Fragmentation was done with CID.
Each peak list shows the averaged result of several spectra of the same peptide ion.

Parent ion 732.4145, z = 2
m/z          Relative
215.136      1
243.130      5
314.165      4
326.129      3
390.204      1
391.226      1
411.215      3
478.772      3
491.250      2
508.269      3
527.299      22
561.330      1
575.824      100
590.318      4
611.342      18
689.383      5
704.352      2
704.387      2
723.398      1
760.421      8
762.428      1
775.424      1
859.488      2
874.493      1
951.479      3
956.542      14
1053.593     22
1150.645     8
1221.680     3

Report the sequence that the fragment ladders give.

Precursor record: m/z 732.4145 | charge 2+ | neutral mass 1462.814 Da.

y ions: C-terminus first, starting mass water plus a proton (19.018):
y? 390.204: +371.186 = unidentified residues
y? 491.250: +101.046 = T
y? 590.318: +99.068 = V
y? 689.383: +99.065 = V
y? 760.421: +71.038 = A
y? 859.488: +99.067 = V
y? 956.542: +97.054 = P
y? 1053.593: +97.051 = P
y? 1150.645: +97.052 = P
y? 1221.680: +71.035 = A
From the last y ion to the intact peptide (MH+): 242.14 = a gap consistent with E + L/I, or K + N

Start at 1.007 (a proton) and follow the b series from the N-terminus:
b2 243.130: +242.123 = a gap consistent with E + L/I, or K + N
b3 314.165: +71.035 = A
b4 411.215: +97.050 = P
b5 508.269: +97.054 = P
b7 704.387: +196.118 = a gap consistent with P + V
b8 775.424: +71.037 = A
b9 874.493: +99.069 = V

That gives [gap 242.123]APPPVAVVT[gap 371.186]; these steps do not settle the rest.

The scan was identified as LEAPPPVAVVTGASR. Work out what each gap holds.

242.123: LE, 242.127 by calculation
371.186: GASR, 371.192 by calculation
Calculated mass 1462.814 Da; observed 1462.814 Da.

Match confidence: almost certain, 99%
Fragment assignments:
575.824: y12(2+)
1053.593: y11
527.299: y11(2+)
611.342: y13(2+)
956.542: y10
1150.645: y12
760.421: y8
689.383: y7
243.130: b2
314.165: b3
590.318: y6
478.772: y10(2+)
508.269: b5
411.215: b4
1221.680: y13
491.250: y5
859.488: y9
704.387: b7
775.424: b8
215.136: a2
874.493: b9
391.226: PPPV internal
723.398: precursor-H2O(2+)
561.330: PPPVAV internal
390.204: y4